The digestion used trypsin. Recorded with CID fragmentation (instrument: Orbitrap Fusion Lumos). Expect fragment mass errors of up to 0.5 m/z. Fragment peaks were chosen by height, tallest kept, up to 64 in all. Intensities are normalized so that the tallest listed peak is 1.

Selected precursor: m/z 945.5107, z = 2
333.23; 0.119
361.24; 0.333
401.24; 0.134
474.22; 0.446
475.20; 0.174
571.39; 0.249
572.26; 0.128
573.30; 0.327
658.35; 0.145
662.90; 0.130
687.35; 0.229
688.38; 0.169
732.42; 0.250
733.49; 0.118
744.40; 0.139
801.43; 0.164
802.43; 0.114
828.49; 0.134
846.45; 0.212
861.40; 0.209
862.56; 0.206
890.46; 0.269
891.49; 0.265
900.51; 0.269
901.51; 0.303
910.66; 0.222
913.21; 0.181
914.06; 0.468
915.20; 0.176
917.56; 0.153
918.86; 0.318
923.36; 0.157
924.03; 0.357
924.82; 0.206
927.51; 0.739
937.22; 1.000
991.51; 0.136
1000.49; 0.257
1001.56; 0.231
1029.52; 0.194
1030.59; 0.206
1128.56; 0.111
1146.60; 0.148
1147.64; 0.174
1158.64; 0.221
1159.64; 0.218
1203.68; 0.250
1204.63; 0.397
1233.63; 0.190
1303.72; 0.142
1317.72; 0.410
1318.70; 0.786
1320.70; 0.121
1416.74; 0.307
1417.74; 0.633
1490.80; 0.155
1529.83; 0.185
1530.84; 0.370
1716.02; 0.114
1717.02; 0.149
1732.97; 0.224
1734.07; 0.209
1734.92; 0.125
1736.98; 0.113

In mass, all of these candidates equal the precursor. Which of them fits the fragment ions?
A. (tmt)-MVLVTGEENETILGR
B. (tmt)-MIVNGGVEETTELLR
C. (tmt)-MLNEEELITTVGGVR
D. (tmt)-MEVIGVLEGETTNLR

Answer: B ((tmt)-MIVNGGVEETTELLR). The b and y ion matches total 8 for A, 18 for B, 9 for C and 4 for D.

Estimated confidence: 0.99
Fragment assignments: 401.24 is y3, 732.42 is y6, 861.40 is y7, 1146.60 is y10, 1203.68 is y11, 1317.72 is y12, 1416.74 is y13, 1529.83 is y14, 361.24 is b1, 474.22 is b2, 573.30 is b3, 687.35 is b4, 744.40 is b5, 801.43 is b6, 900.51 is b7, 1029.52 is b8, 1158.64 is b9, 1716.02 is b14, 1128.56 is y10-H2O, 333.23 is a1, 475.20 is b2 iso1, 733.49 is y6 iso1, 1717.02 is b14 iso1